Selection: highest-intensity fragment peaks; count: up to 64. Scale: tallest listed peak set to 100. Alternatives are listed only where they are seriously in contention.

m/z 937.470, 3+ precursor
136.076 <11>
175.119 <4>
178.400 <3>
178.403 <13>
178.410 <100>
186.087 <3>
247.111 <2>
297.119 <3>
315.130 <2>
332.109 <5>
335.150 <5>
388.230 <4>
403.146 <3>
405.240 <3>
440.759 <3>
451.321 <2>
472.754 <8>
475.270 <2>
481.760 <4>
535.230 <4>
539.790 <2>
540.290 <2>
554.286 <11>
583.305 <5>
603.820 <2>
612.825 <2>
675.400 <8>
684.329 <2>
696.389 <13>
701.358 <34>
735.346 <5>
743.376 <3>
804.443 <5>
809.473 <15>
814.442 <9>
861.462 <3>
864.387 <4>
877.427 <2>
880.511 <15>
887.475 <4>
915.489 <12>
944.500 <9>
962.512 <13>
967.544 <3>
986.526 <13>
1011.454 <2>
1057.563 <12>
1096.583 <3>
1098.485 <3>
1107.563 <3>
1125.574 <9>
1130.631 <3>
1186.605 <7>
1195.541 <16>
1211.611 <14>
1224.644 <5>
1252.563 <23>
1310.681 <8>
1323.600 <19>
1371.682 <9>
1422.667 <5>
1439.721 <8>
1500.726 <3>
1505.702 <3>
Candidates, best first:
* (tmtpro)-YDILASEDVEGQEAATLPSEGGVR - 0.99
Molecular formula: C114[13C]7H193N29[15N]2O45; Calculated mass: 2809.3942 Da; Matched intensity: 41%; Protein match: CD2 antigen cytoplasmic tail-binding protein 2 (CD2BP2, O95400); Protein positions: 63-86; Residues whose order the peaks leave open: Y1-D2, G11-Q12, P18-E20, G21-V23
Explained peaks: 175.119 = y1, 388.230 = y4, 701.358 = y7, 814.442 = y8, 915.489 = y9, 986.526 = y10, 1057.563 = y11, 1186.605 = y12, 1371.682 = y14, 1500.726 = y15, 743.376 = y22^3, 583.305 = b2, 696.389 = b3, 809.473 = b4, 880.511 = b5, 967.544 = b6, 1096.583 = b7, 1211.611 = b8, 1310.681 = b9, 1439.721 = b10, 684.329 = y7-17, 297.119 = int(EGQ-18), 315.130 = int(EGQ), 332.109 = int(SED), 403.146 = int(ASED), 136.076 = immonium Y

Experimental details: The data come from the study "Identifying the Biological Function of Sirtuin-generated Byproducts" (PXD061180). Species of origin: Homo sapiens. Recorded for this sample: strain: HCT116; material: cell lysate; extract: soluble fraction after 48-58 °C heat gradient; multiplexed treatments: water control, O-acetyl-ADP-ribose, ADP-ribose, nicotinamide, NAD, AMP (1 mM each). The peptides result from digestion with trypsin. Instrument and fragmentation method: Orbitrap Fusion Lumos, HCD.